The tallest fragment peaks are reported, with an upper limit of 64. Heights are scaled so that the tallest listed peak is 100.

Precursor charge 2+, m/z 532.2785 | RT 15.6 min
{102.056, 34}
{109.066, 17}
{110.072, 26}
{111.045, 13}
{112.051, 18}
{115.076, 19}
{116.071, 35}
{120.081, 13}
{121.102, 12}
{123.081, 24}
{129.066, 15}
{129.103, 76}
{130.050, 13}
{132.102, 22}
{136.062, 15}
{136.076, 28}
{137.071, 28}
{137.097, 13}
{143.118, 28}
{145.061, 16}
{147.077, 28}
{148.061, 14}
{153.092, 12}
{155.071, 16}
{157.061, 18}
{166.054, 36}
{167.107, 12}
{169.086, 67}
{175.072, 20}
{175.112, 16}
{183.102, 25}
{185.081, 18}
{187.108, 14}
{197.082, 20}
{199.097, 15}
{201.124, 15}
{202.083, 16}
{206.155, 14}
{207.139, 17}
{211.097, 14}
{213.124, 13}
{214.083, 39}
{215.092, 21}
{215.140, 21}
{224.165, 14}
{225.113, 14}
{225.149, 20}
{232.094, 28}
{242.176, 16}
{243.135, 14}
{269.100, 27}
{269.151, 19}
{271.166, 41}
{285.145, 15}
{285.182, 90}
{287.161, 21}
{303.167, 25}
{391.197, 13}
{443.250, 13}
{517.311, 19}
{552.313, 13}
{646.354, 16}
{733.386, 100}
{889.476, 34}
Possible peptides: {"SSGVSEIRQT": "99%"}
Modifications: none
Theoretical neutral mass: 1062.5306 Da
Intensity explained: 22%
Backbone bonds with an ion: 5 of 9
Protein match: Heat shock protein beta-1 (Hspb1, P14602)
Position in protein: 86-95
Organism: Mus musculus
Measured neutral mass: 1062.542 Da
Residues the ladder does not order: I7-T10
Peak annotations:
102.056	y(1)-H2O
147.077	a(2)
157.061	b(2)-H2O
175.072	b(2)
214.083	b(3)-H2O
232.094	b(3)
517.311	y(4)
646.354	y(5)
733.386	y(6)
889.476	y(8)

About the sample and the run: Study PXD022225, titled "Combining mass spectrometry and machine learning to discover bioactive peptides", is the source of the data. Organism(s): Mus musculus. Sample details: material: brain; strain: C57BL/KS; genotype: Lepr db/+; health: lean control; time: age 15 weeks. These are peptides measured without any protease digest. Fragmentation type: HCD.